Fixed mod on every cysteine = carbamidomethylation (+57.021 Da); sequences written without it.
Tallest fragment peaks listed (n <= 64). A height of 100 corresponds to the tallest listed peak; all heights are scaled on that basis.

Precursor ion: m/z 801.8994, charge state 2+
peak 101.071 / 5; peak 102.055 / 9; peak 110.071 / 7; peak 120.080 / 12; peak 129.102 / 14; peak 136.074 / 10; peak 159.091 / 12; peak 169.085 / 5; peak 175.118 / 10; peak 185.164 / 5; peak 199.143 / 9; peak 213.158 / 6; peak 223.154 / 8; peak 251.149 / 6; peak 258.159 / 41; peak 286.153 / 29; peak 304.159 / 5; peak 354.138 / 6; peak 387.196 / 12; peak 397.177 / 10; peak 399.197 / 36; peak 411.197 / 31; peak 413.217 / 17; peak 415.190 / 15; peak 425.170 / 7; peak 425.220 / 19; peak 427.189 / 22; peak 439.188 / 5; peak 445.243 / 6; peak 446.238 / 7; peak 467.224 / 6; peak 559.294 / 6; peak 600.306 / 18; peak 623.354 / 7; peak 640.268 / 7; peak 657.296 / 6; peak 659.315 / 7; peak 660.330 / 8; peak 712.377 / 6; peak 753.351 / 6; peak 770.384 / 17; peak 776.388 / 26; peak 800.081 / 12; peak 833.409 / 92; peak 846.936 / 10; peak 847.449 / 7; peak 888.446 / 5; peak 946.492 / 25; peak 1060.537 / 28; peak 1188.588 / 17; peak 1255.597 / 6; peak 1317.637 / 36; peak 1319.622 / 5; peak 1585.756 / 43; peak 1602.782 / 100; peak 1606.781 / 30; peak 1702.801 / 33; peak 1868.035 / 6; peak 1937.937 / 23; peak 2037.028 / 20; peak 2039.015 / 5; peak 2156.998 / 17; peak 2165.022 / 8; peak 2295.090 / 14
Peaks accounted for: 175.12: y1; 304.16: y2; 776.39: y6; 833.41: y7; 946.49: y8; 1060.54: y9; 1188.59: y10; 1317.64: y11; 659.32: y11^2+; 286.15: b2; 415.19: b3; 657.30: b5; 770.38: b6; 640.27: b5-NH3; 753.35: b6-NH3; 258.16: a2; 387.20: a3; 1602.78: precursor; 101.07: immonium Q; 102.06: immonium E; 120.08: immonium F; 159.09: immonium W
Top candidate: WVEQNLGPEFVER (0.99)
Precursor error: +0.3 ppm; Intensity explained: 49%; Bonds covered: 8 of 12; Species: Mus musculus

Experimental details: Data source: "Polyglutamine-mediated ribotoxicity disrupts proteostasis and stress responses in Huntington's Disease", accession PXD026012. Organisms in this study: Homo sapiens and Mus musculus. Experimental condition: method: HCD, Orbitrap MS/MS peak list (MaxQuant). Peptides were produced with trypsin as the protease. Fragment peaks have been charge-reduced to 1+ wherever their charge could be determined.